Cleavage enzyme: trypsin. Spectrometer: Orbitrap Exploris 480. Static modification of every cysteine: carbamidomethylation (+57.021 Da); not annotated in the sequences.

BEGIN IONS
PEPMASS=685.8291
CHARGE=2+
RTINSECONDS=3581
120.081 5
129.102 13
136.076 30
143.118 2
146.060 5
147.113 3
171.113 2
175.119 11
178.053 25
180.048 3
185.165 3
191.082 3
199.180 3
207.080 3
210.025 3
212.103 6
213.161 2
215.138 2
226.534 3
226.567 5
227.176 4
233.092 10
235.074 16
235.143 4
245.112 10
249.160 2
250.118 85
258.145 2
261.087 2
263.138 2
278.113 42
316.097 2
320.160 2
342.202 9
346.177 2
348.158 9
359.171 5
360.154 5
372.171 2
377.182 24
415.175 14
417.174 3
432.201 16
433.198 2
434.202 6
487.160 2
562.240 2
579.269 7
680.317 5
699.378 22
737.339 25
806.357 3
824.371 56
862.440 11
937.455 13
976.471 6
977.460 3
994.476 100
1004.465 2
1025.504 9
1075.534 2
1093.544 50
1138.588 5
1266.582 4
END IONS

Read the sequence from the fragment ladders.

Converting the precursor at m/z 685.8291 (2+) to neutral mass gives 1369.644 Da.

y fragments, read from the C-terminus, starting with one water and one proton (19.018):
y1 175.119: +156.101 = R
y3 432.201: +257.082 = a gap that fits C(+57.02) + P, or E + Q (order open)
y4 579.269: +147.068 = F
y5 680.317: +101.048 = T
y6 737.339: +57.022 = G
y7 824.371: +87.032 = S
y8 937.455: +113.084 = L/I
y9 994.476: +57.021 = G
y10 1093.544: +99.068 = V
Beyond the last y ion, up to the whole peptide (MH+): 277.11 = a gap that fits N + Y (order open)

We read the b series from the N-terminus, starting from a proton (1.007):
b2 278.113: +277.106 = a gap that fits N + Y (order open)
b3 377.182: +99.069 = V
b4 434.202: +57.020 = G

Together the steps give <277.106>VGLSGTF<257.082>R, with each open stretch written as its mass. Leu and Ile weigh the same, so both are written L.

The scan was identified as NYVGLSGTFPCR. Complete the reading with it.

NY accounts for the 277.106 gap (calc. 277.106).
PC[Carbamidomethyl] accounts for the 257.082 gap (calc. 257.083).
The peptide's calculated mass is 1369.645 Da.

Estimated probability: 99%
Marked peaks:
120.081 imm. F
136.076 imm. Y
143.118 int(GL-CO)
171.113 int(GL)
175.119 y1
235.143 int(YV-CO)
250.118 a2
258.145 int(GLS)
261.087 b2-NH3
263.138 int(YV)
278.113 b2
320.160 int(YVG)
346.177 int(TFP)
359.171 b3-H2O
360.154 b3-NH3
377.182 b3
415.175 y3-NH3
417.174 b4-NH3
432.201 y3
434.202 b4
562.240 y4-NH3
579.269 y4
680.317 y5
737.339 y6
806.357 y7-H2O
824.371 y7
937.455 y8
976.471 y9-H2O
994.476 y9
1075.534 y10-H2O
1093.544 y10